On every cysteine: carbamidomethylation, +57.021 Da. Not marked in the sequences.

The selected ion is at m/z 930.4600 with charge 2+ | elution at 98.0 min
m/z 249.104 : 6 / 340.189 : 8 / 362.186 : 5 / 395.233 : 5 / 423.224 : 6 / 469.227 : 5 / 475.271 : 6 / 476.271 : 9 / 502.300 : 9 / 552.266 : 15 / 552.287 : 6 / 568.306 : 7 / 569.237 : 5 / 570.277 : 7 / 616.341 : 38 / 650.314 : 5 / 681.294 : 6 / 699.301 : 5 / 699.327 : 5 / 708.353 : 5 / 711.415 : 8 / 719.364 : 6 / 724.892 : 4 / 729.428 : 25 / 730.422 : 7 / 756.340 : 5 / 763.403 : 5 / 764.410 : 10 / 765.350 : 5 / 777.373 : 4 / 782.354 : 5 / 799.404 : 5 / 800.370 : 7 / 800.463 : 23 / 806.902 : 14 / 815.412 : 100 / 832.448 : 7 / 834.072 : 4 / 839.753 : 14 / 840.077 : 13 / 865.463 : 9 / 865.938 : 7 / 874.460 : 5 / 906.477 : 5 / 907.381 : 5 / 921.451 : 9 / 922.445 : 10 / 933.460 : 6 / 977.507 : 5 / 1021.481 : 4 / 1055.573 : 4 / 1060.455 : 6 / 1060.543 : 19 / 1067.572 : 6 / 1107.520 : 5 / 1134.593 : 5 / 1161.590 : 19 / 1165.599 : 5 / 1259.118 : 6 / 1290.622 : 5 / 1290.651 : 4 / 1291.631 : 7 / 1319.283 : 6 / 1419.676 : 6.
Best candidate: ETPIEETMEALNDLVR - 99%
Modified residues: none
Theoretical neutral mass: 1858.8982 Da
Precursor error: +3.9 ppm
Neutral mass: 1858.905 Da
Annotated peaks:
m/z 249.104 : 6 = none / 340.189 : 8 = PIE internal / 362.186 : 5 = none / 395.233 : 5 = none / 423.224 : 6 = b_4-H2O / 469.227 : 5 = PIEE internal / 475.271 : 6 = none / 476.271 : 9 = none / 502.300 : 9 = y_4 / 552.266 : 15 = b_5-H2O / 552.287 : 6 = none / 568.306 : 7 = none / 569.237 : 5 = none / 570.277 : 7 = b_5 / 616.341 : 38 = y_5 / 650.314 : 5 = none / 681.294 : 6 = none / 699.301 : 5 = none / 699.327 : 5 = b_6 / 708.353 : 5 = none / 711.415 : 8 = y_6-H2O / 719.364 : 6 = none / 724.892 : 4 = none / 729.428 : 25 = y_6 / 730.422 : 7 = none / 756.340 : 5 = none / 763.403 : 5 = none / 764.410 : 10 = none / 765.350 : 5 = none / 777.373 : 4 = none / 782.354 : 5 = b_7-H2O / 799.404 : 5 = none / 800.370 : 7 = b_7 / 800.463 : 23 = y_7 / 806.902 : 14 = y_14-NH3(2+) / 815.412 : 100 = y_14(2+) / 832.448 : 7 = none / 834.072 : 4 = none / 839.753 : 14 = none / 840.077 : 13 = none / 865.463 : 9 = none / 865.938 : 7 = y_15(2+) / 874.460 : 5 = none / 906.477 : 5 = none / 907.381 : 5 = none / 921.451 : 9 = prec-H2O(2+) / 922.445 : 10 = none / 933.460 : 6 = none / 977.507 : 5 = none / 1021.481 : 4 = none / 1055.573 : 4 = none / 1060.455 : 6 = b_9 / 1060.543 : 19 = y_9 / 1067.572 : 6 = none / 1107.520 : 5 = none / 1134.593 : 5 = none / 1161.590 : 19 = y_10 / 1165.599 : 5 = none / 1259.118 : 6 = none / 1290.622 : 5 = y_11 / 1290.651 : 4 = none / 1291.631 : 7 = y_11 M+1 / 1319.283 : 6 = none / 1419.676 : 6 = y_12.

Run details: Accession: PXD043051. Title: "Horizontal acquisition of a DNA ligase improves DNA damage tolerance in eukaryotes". The sample analysed here came from Adineta vaga. Recorded for this sample: material: whole animal soluble protein extract. The protease here was trypsin. The mass spectrometer used for acquisition was timsTOF Pro.